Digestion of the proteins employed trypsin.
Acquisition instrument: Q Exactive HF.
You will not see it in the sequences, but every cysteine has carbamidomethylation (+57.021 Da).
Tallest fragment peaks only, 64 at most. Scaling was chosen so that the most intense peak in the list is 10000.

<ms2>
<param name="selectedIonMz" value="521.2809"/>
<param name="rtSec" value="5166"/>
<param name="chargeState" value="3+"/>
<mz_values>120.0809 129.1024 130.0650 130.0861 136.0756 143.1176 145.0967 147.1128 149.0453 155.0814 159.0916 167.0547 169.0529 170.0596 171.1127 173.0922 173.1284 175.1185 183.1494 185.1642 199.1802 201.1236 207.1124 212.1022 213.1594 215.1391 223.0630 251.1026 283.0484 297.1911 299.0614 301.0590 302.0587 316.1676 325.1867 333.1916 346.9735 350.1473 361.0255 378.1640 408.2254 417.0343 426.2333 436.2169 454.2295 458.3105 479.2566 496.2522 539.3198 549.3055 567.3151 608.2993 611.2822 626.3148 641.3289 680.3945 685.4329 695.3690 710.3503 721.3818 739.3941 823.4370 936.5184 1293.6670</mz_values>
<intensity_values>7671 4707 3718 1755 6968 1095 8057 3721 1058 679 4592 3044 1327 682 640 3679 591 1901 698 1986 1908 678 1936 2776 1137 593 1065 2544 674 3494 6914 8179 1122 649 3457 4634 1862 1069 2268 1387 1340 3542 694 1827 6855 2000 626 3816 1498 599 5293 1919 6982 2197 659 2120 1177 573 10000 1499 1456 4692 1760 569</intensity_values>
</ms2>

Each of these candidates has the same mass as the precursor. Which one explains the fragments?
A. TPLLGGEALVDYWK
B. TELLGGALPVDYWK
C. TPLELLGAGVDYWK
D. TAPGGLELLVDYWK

Option D. b and y ions with a match: 8 for A, 5 for B, 5 for C and 11 for D.

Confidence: 0.99
Fragment annotation: 147.1128 (y1) | 333.1916 (y2) | 496.2522 (y3) | 611.2822 (y4) | 710.3503 (y5) | 823.4370 (y6) | 936.5184 (y7) | 695.3690 (y12^2+) | 173.0922 (b2) | 626.3148 (b7) | 739.3941 (b8) | 129.1024 (y1-H2O) | 130.0861 (y1-NH3) | 316.1676 (y2-NH3) | 155.0814 (b2-H2O) | 479.2566 (b6-H2O) | 608.2993 (b7-H2O) | 721.3818 (b8-H2O) | 145.0967 (a2) | 143.1176 (int GL-CO) | 171.1127 (int GL) | 185.1642 (int LV-CO) | 212.1022 (int PGG) | 213.1594 (int LV) | 325.1867 (int PGGL) | 350.1473 (int YW) | 378.1640 (int VDY) | 454.2295 (int PGGLE) | 567.3151 (int PGGLEL) | 136.0756 (Imm-Y) | 159.0916 (Imm-W)